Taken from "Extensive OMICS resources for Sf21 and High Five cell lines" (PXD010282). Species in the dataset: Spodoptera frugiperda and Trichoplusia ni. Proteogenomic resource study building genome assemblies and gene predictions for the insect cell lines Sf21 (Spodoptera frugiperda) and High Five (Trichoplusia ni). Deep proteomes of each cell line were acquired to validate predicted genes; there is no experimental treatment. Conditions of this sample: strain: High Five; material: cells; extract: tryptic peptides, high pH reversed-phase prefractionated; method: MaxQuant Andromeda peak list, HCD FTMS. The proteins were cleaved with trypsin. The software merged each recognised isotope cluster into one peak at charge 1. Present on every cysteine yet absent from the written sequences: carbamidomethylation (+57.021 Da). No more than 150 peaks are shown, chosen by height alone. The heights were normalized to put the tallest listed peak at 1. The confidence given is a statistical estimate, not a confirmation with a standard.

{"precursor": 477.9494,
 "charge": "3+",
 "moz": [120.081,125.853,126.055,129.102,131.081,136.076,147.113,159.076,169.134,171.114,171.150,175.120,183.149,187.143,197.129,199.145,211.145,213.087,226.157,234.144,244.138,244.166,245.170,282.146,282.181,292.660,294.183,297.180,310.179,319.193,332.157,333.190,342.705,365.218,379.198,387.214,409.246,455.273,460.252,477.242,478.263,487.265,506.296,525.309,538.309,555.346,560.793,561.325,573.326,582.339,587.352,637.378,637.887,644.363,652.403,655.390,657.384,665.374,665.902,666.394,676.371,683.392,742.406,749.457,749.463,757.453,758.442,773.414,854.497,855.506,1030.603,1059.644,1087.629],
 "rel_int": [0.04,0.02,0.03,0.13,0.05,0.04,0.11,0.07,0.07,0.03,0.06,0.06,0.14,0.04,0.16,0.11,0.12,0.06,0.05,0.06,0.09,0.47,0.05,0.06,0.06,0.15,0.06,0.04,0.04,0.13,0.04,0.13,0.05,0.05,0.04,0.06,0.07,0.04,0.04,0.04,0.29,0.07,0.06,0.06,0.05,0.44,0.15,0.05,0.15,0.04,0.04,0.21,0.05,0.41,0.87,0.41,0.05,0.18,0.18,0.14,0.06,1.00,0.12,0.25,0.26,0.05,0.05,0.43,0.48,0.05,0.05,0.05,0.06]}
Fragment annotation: y(1) 147.113; y(2) 244.166; y(5) 555.346; y(6) 652.403; y(7) 749.457; y(12)++ 637.378; y(13)++ 665.902; b(2) 159.076; b(5) 487.265; b(5)++ 244.138; b(6)++ 292.660; b(7) 683.392; b(11)++ 538.309; y(1)-H2O 129.102; y(2)-H2O 226.157; y(13)-NH3++ 657.384; b(7)-H2O 665.374; b(7)-H2O++ 333.190; a(2) 131.081; a(7) 655.390; internal PV-CO 169.134; internal LP-CO 183.149; internal PV 197.129; internal LP 211.145; internal PVP 294.183; internal PPTL 409.246; internal PPPTL 506.296; y(2) isotope 245.170
Assignment: TGTARPVPPPTLPK - secure
Molecular formula: C65H110N18O18
Error: +1.3 ppm
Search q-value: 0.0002
Protein: Septin-7 isoform X1 (LOC113496464, A0A7E5VT68)
Protein positions: 50-63
Protein's organism: Trichoplusia ni
Order not shown by the fragments: T3-R5, P10-T11